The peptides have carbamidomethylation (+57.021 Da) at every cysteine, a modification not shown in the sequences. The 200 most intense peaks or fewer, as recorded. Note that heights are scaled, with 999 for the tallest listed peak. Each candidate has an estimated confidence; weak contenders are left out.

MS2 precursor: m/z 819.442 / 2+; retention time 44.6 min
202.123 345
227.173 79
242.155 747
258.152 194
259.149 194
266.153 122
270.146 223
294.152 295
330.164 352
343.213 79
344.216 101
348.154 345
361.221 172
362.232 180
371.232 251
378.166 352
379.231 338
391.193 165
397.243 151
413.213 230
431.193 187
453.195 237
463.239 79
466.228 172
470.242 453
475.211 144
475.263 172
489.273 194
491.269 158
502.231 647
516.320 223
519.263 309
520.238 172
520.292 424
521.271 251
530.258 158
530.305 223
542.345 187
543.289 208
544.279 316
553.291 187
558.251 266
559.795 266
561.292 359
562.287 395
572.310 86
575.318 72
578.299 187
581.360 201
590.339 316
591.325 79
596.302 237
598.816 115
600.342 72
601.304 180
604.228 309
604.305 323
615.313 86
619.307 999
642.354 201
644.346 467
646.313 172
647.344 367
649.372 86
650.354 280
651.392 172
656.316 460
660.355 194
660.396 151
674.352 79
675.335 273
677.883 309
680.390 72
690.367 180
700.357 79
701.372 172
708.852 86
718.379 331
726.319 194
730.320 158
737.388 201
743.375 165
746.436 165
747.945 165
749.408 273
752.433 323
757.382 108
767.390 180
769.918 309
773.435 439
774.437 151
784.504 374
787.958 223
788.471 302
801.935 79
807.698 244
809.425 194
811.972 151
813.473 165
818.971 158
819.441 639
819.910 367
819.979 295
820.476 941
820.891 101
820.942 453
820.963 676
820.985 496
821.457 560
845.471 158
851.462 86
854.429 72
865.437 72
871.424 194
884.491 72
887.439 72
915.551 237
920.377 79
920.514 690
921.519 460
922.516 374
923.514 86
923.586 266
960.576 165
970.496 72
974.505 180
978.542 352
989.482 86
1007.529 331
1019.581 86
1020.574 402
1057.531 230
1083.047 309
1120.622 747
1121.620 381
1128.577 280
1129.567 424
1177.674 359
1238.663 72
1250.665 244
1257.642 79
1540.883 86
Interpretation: VAAFETVFLVVADEK
Posterior probability: 0.99
Competing matches: nothing close
Modifications: none
Theoretical neutral mass: 1636.8712 Da
Matched intensity: 23%
Bond coverage: 8 of 14
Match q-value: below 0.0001
Order not shown by the fragments: F4-E5, V11-K15
Annotation: b3+ 242.16 | y5-H2O+ 543.29 | y5+ 561.29 | b6-H2O+ 601.30 | b6+ 619.31 | y6-H2O+ 642.35 | y6+ 660.36 | y12-NH3++ 690.37 | b7-H2O+ 700.36 | b7+ 718.38 | y14++ 769.92 | y7+ 773.44 | y7+ isotope 774.44 | parent++ 819.44 | b8+ 865.44 | y8+ 920.51 | y8+ isotope 921.52 | y8+ 2nd isotope 922.52 | y8+ 3rd isotope 923.51 | b9+ 978.54 | y9+ 1019.58 | y10+ 1120.62 | y10+ isotope 1121.62

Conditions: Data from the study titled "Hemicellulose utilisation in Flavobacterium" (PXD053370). The sample analysed here came from Flavobacterium sp. F52. Enzymatic digestion was performed using trypsin. The spectra were recorded on Orbitrap Fusion.